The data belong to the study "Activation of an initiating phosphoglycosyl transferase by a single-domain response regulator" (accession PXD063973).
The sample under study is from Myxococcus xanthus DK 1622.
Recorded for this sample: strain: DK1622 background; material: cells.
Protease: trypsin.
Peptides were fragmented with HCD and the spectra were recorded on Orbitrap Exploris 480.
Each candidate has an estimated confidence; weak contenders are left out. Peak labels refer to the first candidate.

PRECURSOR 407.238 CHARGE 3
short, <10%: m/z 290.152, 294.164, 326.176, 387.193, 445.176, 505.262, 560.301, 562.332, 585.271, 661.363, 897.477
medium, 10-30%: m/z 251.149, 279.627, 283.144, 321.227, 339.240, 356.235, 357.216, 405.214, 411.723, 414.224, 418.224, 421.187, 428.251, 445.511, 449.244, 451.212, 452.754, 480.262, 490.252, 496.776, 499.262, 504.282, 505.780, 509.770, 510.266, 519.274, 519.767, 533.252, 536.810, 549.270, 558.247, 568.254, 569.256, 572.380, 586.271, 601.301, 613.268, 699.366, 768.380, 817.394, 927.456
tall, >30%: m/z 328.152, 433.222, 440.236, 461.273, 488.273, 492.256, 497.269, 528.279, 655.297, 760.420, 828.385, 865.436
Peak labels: 421.187 y3; 558.247 y4; 279.627 y4^2; 655.297 y5; 328.152 y5^2; 768.380 y6; 865.436 y7; 433.222 y7^2; 497.269 y8^2; 339.240 internal IKP
Assignment: IIKPLPHMDR, 0.99
PTMs: none | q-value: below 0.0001 | Protein match: TonB protein (MXAN_1449, Q1DCB7)